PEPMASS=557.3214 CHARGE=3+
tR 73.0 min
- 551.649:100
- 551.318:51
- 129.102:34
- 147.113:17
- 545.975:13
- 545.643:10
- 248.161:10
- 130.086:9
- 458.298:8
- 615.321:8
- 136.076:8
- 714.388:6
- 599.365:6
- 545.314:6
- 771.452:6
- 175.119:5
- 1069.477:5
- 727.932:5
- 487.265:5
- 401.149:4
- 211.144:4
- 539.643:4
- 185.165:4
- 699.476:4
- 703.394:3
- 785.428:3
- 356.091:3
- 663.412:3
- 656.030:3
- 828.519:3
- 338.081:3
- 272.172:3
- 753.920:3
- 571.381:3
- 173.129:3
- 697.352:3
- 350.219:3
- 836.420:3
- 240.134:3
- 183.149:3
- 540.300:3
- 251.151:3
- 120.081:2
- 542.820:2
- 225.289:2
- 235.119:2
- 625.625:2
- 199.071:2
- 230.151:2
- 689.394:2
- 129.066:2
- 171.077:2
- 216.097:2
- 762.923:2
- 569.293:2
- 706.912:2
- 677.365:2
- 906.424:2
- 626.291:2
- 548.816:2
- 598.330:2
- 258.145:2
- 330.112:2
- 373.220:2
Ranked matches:
1. QSEKLQQEKLPLTK (99%)
Chemical formula: C73H128N20O24
Theoretical neutral mass: 1668.9410 Da
Precursor error: +0.8 ppm
Share of listed intensity explained: 67%
Bond coverage: 11 of 13
Protein match: 205 kDa microtubule-associated protein (Map205, P23226)
Protein positions: 72-85
Species: Drosophila melanogaster
Assigned peaks:
551.649 prec-17^3+
551.318 prec-18^3+
129.102 y1-18
147.113 y1
248.161 y2
130.086 y1-17
458.298 y4
599.365 y10^2+
771.452 y13^2+
727.932 y12^2+
211.144 int(LP)
699.476 y6
703.394 b12-17^2+
663.412 y11^2+
828.519 y7
753.920 b13-17^2+
571.381 y5
697.352 b6-17
240.134 int(EK-18)
183.149 int(LP-28)
542.820 y9^2+
199.071 b2-17
230.151 y2-18
216.097 b2
569.293 b5-17
258.145 int(EK)

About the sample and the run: Sample species: Drosophila melanogaster. Sample details: strain: S2R+; material: cells; genotype: control knockdown (lacZ dsRNA). Protein digestion was performed with trypsin. These are HCD spectra acquired on Q Exactive Plus.